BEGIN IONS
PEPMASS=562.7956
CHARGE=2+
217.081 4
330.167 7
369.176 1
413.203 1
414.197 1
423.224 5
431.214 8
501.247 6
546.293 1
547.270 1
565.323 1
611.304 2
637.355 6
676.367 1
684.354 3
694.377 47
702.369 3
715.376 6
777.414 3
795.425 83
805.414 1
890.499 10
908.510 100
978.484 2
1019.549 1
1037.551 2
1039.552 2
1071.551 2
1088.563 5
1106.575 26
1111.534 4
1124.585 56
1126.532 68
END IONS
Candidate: SELTGK[+86.0368]FEK
Confidence: strong, 90%
Not ruled out: none
Modified residues: hydroxyisobutyrylation on K6 | Elemental formula: C50H81N11O18 | Calculated mass: 1123.5761 Da | Mass error: +0.5 ppm | Backbone bonds with an ion: 7 of 8 | Residues whose order the peaks leave open: F7-E8
Fragment ions:
217.08  b2
330.17  b3
413.20  b4-H2O
423.22  y3
431.21  b4
637.36  y4
676.37  y5-H2O
684.35  b6-H2O
694.38  y5
702.37  b6
777.41  y6-H2O
795.43  y6
890.50  y7-H2O
908.51  y7
978.48  b8
1019.55  y8-H2O
1037.55  y8
1124.59  p

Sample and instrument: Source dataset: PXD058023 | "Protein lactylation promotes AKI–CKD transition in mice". The biological source of the sample is Mus musculus. Conditions of this sample: material: kidney. The protein sample was treated with trypsin for digestion. Spectrometer: timsTOF Pro. Peaks come from MaxQuant's processed lists, in which most multiply charged fragments are given as 1+.